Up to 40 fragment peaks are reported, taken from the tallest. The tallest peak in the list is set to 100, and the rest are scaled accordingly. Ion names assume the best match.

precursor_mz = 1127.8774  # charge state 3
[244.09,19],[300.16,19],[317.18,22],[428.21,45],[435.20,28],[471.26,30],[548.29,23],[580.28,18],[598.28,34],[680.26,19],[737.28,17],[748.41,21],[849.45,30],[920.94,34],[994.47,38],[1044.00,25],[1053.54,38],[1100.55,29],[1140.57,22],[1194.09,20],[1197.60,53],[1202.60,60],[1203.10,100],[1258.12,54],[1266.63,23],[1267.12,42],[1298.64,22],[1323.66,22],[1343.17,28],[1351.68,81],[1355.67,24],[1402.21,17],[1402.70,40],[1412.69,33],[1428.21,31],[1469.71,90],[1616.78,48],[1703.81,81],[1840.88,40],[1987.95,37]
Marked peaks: y3 +MER at 435.20; y4 +L at 548.29; y6 +SL at 748.41; y7 +T at 849.45; y9 +GF at 1053.54; y10 +S at 1140.57; y11 +G at 1197.60; y12 +T at 1298.64; y13 +G at 1355.67; y14 +G at 1412.69; y15 +G at 1469.71; y16 +F at 1616.78; y17 +S at 1703.81; y18 +H at 1840.88; y18²⁺ at 920.94; y19 +F at 1987.95; y19²⁺ at 994.47; y20²⁺ +V at 1044.00; y21²⁺ +L at 1100.55; y23²⁺ +GF at 1202.60; y24²⁺ +Q at 1266.63; y26²⁺ +GL at 1351.68; y27²⁺ +T at 1402.21; b3 +LAD at 300.16; b4 +Q at 428.21; b6 +C[Trioxidation]T at 680.26; b7 +G at 737.28; y23-NH3²⁺ at 1194.09; y24-NH3²⁺ at 1258.12; y26-NH3²⁺ at 1343.17; int(DQ) at 244.09; y23²⁺ 13C at 1203.10; y24²⁺ 13C at 1267.12; y27²⁺ 13C at 1402.70
Best candidate: LADQC[Trioxidation]TGLQGFLVFHSFGGGTGSGFTSLLMER
Probability correct: 0.90
Alternatives: none
Elemental formula: C148H225N39O48S2
Monoisotopic mass: 3380.5806 Da
Precursor mass error: +8.8 ppm
Share of listed intensity explained: 89%
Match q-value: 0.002
Precursor neutral mass: 3380.610 Da

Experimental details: The origin of the sample is Homo sapiens. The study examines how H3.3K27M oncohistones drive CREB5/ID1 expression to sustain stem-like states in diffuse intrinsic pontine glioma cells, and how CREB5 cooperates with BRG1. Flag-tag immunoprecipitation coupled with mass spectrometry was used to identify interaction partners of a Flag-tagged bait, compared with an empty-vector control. Enzyme used for proteolysis: trypsin. Acquired on Q Exactive HF with HCD.